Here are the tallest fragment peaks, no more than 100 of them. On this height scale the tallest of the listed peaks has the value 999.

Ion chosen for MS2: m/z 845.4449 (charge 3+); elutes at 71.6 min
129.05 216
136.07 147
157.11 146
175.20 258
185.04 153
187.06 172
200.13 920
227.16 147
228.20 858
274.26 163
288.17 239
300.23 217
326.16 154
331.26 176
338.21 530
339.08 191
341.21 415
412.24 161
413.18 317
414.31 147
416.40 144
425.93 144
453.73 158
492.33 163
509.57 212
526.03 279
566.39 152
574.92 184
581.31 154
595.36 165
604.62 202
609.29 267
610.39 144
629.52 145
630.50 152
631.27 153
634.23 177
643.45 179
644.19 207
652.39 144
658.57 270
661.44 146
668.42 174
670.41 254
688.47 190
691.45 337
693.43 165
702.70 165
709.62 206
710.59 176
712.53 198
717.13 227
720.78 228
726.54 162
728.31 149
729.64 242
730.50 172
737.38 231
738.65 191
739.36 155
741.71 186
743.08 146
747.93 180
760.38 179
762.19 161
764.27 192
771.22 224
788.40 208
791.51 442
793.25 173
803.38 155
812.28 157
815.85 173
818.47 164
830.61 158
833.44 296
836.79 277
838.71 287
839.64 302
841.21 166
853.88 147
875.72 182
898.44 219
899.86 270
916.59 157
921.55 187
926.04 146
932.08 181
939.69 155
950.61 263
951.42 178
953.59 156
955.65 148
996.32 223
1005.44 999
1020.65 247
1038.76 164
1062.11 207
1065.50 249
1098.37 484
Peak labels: y5 = 609.29, y8 +ALK = 921.55, y9 +V = 1020.65, y18^2 = 1005.44, y19^2 +N = 1062.11, b2 +NI = 228.20, b3 +I = 341.21, b4 +A = 412.24, y1-H2O = 129.05, y7-NH3 = 833.44, a2 = 200.13, a6 = 595.36, y6 or b7 = 737.38, parent-H2O^3 = 839.64
Candidate peptides:
- NIIANPNC(cam)STAQMVVALKPLHDK (probable)
Modified residues: carbamidomethylation on C8
Precursor mass error: -0.6 ppm
Bond coverage: 7 of 22
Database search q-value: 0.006
Protein match: Aspartate-semialdehyde dehydrogenase (asd, A0A7Y7QS36)
Position in protein: 125-147
Neutral mass: 2533.313 Da
Residues whose order the peaks leave open: N1-I2, P6-V14, A16-K18, P19-K23

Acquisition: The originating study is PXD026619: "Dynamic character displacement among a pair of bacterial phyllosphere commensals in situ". Organisms in this study: Rhizobium sp. Leaf68 and Sphingomonas sp. Leaf257. Two leaf commensal bacteria, Sphingomonas Leaf257 and Rhizobium Leaf68, were recovered from Arabidopsis phyllosphere after mono- or co-colonization and their proteomes compared. Growth on agar served as a reference to in planta conditions. The aim was to test whether co-occurrence shifts proteome allocation. Peptides were produced with trypsin as the protease. How were the spectra acquired? On Orbitrap Fusion, using HCD. Fragments were measured at unit resolution, so match them within 0.5 m/z.